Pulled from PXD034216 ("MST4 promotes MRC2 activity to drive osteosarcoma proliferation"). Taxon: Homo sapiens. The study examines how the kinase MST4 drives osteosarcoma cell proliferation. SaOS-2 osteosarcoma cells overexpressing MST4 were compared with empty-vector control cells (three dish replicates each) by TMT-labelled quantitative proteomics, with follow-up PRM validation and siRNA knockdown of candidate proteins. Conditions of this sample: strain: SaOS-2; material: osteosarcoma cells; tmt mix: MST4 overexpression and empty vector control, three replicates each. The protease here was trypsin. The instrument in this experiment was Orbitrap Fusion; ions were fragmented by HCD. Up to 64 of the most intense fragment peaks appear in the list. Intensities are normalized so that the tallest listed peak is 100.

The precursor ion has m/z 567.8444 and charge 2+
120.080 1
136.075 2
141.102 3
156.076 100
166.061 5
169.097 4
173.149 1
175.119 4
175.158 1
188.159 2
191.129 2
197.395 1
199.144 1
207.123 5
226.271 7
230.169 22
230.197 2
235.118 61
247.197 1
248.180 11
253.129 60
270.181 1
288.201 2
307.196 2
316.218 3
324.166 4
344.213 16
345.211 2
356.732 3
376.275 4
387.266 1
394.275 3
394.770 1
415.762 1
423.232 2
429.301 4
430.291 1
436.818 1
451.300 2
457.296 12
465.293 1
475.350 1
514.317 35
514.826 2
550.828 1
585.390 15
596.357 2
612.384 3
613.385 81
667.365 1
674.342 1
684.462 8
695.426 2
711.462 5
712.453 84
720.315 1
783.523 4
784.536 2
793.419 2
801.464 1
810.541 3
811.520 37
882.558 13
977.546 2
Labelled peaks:
internal AP-CO: 141.10
y1: 156.08
internal AP: 169.10
internal VV: 199.14
tag ion: 230.17
y2-H2O: 235.12
y2: 253.13
internal LGV: 270.18
a1: 316.22
y3: 324.17
b1: 344.21
y4: 423.23
a2: 429.30
b2: 457.30
b3: 514.32
a4: 585.39
b4-NH3: 596.36
b4: 613.39
a5: 684.46
b5-NH3: 695.43
b5: 712.45
a6: 783.52
b6: 811.52
b7: 882.56
Candidates, best first:
1) (tmt)-NLGVVVAPH 0.99
Modified residues: a TMT 6/10/11-plex tag on the N-terminus
Calculated mass: 1133.6760 Da
Error: -1.5 ppm
Bonds covered: 8 of 8
Protein match: Large ribosomal subunit protein bL9m (MRPL9, Q9BYD2)
Organism: Homo sapiens
Observed mass: 1133.674 Da
Peptide ends: one end was not made by the enzyme
Residues whose order the peaks leave open: none